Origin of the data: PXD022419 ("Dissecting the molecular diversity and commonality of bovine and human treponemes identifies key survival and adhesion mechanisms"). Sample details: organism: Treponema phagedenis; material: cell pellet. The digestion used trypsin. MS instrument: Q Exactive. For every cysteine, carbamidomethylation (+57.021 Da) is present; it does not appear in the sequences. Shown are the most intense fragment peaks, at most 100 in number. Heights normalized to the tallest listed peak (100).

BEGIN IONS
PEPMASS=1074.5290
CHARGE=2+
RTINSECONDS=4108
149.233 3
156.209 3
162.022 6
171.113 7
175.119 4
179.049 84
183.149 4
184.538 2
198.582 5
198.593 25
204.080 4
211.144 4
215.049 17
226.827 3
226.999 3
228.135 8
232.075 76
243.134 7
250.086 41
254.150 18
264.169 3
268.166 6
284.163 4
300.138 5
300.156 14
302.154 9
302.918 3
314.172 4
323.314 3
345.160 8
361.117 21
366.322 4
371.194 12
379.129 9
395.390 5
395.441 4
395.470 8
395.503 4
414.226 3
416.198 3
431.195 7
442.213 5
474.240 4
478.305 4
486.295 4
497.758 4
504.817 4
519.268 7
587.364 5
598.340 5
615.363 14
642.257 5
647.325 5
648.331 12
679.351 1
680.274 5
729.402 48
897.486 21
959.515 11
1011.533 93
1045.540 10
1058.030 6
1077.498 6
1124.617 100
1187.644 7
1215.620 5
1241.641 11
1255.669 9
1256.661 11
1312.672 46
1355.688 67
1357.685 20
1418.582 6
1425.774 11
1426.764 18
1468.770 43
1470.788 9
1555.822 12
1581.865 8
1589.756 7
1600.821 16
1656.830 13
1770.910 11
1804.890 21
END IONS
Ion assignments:
mz,ion
179.049,y1 +C
250.086,y2 +A
379.129,y3 +E
680.274,y6 +MGI
232.075,b2 +AC
345.160,b3 +I
442.213,b4 +P
959.515,b9
1241.641,b12 +NPA
1355.688,b13 +N
1468.770,b14 +I
1656.830,b16 +MG
361.117,y3-H2O
204.080,a2
268.166,internal PLG
300.156,internal GIE
302.154,internal IMG
314.172,internal IEA
371.194,internal GIEA
416.198,internal NIMG
431.195,internal MGIE
478.305,internal PLGPL
615.363,internal PLGPLH
Sequence: ACIPLGPLHNPANIMGIEAC
Confidence: 0.99
Theoretical neutral mass: 2147.0326 Da; Error: +5.1 ppm; Matched intensity: 39%; Backbone bonds with an ion: 11 of 19; Protein match: Acetate kinase (ackA, A0A0B7H073); Protein positions: 115-134; Termini: one end was not made by the enzyme